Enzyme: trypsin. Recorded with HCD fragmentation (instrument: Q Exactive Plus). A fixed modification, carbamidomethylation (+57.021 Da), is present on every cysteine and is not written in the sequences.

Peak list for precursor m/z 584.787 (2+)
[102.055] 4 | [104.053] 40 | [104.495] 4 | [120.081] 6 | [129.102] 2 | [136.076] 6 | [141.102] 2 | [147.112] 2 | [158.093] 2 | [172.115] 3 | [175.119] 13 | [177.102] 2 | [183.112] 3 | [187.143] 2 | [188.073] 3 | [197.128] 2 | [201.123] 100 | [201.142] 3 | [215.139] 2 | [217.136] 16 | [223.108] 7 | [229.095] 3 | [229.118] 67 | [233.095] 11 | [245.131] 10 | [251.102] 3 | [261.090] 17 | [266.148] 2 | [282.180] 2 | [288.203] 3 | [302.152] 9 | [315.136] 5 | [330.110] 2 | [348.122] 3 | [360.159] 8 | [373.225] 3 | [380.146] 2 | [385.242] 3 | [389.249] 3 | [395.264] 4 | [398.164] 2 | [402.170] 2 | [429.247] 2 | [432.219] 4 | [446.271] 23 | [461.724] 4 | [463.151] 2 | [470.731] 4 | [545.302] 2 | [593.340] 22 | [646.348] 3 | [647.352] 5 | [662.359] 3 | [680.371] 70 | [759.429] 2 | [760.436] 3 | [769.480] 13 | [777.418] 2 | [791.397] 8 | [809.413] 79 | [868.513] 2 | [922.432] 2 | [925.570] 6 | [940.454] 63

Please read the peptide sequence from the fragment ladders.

Charge 2+ and m/z 584.787 put the neutral mass of the precursor at 1167.559 Da.

The y-ion series, read from the C-terminus, with a start of 19.018 (water plus a proton):
y1 175.119: +156.101 = R
y2 288.203: +113.084 = L/I
y3 389.249: +101.046 = T
y4 446.271: +57.022 = G
y5 593.340: +147.069 = F
y6 680.371: +87.031 = S
y7 809.413: +129.042 = E
y8 940.454: +131.041 = M
MH+ - last y ion: 228.11 = a gap that fits D + L/I, or E + V, or M + P (order open)

b series, N-terminal residue first, counted from a proton (1.007):
b2 229.118: +228.111 = a gap that fits D + L/I, or E + V, or M + P (order open)
b3 360.159: +131.041 = M

Combined: [228.111]MESFGTLR. These steps give only the mass of each gap. L stands for leucine or isoleucine, which have the same mass.

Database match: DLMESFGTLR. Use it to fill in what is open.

The gap of 228.111 is DL, calculated 228.111.
Calculated mass 1167.559 Da; observed 1167.559 Da.

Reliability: 99%
Fragment ions:
  102.06 E immonium
  104.05 M immonium
  120.08 F immonium
  158.09 y(1)-NH3
  175.12 y(1)
  187.14 int(TL-CO)
  197.13 int(TL-H2O)
  201.12 a(2)
  215.14 int(TL)
  217.14 int(LM-CO)
  229.12 b(2)
  233.10 int(ME-CO)
  245.13 int(LM)
  261.09 int(ME)
  288.20 y(2)
  330.11 int(MES-H2O)
  348.12 int(MES)
  360.16 b(3)
  389.25 y(3)
  429.25 y(4)-NH3
  446.27 y(4)
  461.72 y(8)-H2O++
  470.73 y(8)++
  593.34 y(5)
  662.36 y(6)-H2O
  680.37 y(6)
  791.40 y(7)-H2O
  809.41 y(7)
  940.45 y(8)
Likely co-fragmented peptide: SYELPDGQVITIGAER (3+, m/z 583.30): b(2) 251.10, b(3) 380.15, y(4) 432.22, y(5) 545.30, y(6) 646.35, y(7) 759.43